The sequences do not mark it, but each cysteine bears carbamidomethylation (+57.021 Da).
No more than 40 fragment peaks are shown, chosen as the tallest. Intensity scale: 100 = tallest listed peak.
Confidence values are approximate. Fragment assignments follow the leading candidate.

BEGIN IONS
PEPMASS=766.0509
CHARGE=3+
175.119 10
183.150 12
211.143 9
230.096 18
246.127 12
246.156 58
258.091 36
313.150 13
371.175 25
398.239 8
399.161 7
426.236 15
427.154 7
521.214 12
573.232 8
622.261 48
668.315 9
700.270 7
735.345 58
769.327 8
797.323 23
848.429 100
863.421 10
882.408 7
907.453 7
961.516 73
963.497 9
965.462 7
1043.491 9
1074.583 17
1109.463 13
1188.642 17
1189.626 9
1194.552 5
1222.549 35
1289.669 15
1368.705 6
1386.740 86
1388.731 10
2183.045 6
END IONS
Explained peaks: 175.119 (y1), 183.150 (a2), 211.143 (b2), 230.096 (internal-PC-CO), 246.156 (y2), 258.091 (internal-PC), 313.150 (internal-PTN), 371.175 (b3), 426.236 (internal-PTNI), 427.154 (internal-SDSH), 521.214 (y4), 573.232 (internal-PCISD), 622.261 (y5), 668.315 (b12^2), 735.345 (y6), 848.429 (y7), 863.421 (y15^2), 961.516 (y8), 963.497 (y17^2), 1043.491 (y18^2), 1074.583 (y9), 1188.642 (y10), 1194.552 (a11), 1222.549 (b11), 1289.669 (y11), 1386.740 (y12), 2183.045 (y19)
Putative peptide: IPCISDSHPTNIILLTCDAR
Assignment confidence: 99%
Formula: C97H162N28O32S2
Calculated monoisotopic mass: 2295.1351 Da
Cleavages seen: 15 of 19
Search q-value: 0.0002
Residues the ladder does not order: I4-S5, D6-H8, C17-D18

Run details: The sample was obtained from Verticillium dahliae JR2. Sample conditions: strain: JR2; material: mycelium; medium: potato dextrose medium; time: 72 h growth; extract: GFP-Trap affinity pull-down. Proteolytic enzyme: trypsin. Note that the instrument was Q Exactive HF. These are deconvoluted peaks, so an ion of higher charge, the precursor included, can appear at its 1+ m/z.